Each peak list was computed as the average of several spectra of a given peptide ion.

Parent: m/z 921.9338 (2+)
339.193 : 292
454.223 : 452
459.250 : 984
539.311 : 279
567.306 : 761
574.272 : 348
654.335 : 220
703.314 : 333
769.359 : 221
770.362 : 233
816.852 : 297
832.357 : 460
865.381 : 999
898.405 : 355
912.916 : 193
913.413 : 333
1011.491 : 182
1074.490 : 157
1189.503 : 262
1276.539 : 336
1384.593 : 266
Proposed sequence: LPQDISDEIEEDPTGGK
Match confidence: 0.99
Chemical formula: C77H123N19O33; Theoretical neutral mass: 1841.8531 Da; Share of listed intensity explained: 97%; Backbone bonds with an ion: 12 of 16; Order not fixed by the main ion series: P13-K17
Fragment annotation: y5 at 459.250, y6 at 574.272, y7 at 703.314, y8 at 832.357, y10 at 1074.490, y11 at 1189.503, y12 at 1276.539, y15++ at 816.852, y16++ at 865.381, b3 at 339.193, b4 at 454.223, b5 at 567.306, b6 at 654.335, b7 at 769.359, b8 at 898.405, b9 at 1011.491, b12 at 1384.593, a5 at 539.311, precursor-H2O++ at 912.916, precursor-NH3++ at 913.413

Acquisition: The sample was sourced from Zea mays. Tandem mass spectra were obtained by CID.